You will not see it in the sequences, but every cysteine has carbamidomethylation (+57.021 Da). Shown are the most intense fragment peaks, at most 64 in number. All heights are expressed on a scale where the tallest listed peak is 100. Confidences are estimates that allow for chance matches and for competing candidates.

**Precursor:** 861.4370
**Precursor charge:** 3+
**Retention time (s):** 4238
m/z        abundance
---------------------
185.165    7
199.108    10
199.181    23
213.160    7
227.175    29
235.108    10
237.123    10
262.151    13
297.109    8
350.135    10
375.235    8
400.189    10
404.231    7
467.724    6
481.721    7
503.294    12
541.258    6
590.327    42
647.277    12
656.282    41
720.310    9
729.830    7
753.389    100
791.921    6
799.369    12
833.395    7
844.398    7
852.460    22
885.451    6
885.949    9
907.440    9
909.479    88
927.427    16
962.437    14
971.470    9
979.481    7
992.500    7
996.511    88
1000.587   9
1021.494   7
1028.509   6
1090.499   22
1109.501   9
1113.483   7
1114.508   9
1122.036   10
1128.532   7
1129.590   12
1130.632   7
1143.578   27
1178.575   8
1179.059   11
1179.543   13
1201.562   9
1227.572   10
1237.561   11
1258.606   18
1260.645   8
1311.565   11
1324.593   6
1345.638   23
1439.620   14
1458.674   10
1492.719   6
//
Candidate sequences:
* ILISDVQGNAISWSSAGTMGFKGSR (low, 55%)
Neutral mass: 2581.289 Da
Identified fragments: y2 = 262.151; y14 = 1458.674; y14^2+ = 729.830; y18^2+ = 907.440; y19^2+ = 971.470; y22^2+ = 1122.036; y23^2+ = 1178.575; b2 = 227.175; y11-17^2+ = 541.258; a2 = 199.181

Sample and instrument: The sample was digested using trypsin. Acquired on Q Exactive HF-X with HCD.